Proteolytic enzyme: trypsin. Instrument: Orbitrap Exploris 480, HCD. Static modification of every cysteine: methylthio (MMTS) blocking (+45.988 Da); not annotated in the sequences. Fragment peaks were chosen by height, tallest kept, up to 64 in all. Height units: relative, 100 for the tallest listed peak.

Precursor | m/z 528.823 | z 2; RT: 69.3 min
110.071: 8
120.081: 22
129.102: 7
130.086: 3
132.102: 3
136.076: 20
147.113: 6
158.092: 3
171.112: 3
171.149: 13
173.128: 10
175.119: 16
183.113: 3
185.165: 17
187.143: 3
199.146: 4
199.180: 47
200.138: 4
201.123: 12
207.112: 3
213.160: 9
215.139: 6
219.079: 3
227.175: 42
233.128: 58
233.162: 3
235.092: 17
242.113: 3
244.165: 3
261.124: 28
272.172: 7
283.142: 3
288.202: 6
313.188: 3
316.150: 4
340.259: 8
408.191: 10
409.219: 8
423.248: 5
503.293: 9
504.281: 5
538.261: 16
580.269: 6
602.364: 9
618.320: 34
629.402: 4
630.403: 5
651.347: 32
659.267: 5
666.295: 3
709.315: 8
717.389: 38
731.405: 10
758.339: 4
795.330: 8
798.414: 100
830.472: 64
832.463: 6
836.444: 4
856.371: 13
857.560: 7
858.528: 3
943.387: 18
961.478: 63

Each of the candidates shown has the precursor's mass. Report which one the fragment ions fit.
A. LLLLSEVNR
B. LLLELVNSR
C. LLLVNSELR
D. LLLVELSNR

C (LLLVNSELR). How many b and y ions does each candidate match? 5 for A, 5 for B, 8 for C and 6 for D.

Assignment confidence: 99%
Ions assigned:
mz,ion
158.092,y1-NH3
175.119,y1
199.180,a2
227.175,b2
288.202,y2
340.259,b3
504.281,y4
618.320,y5
717.389,y6
830.472,y7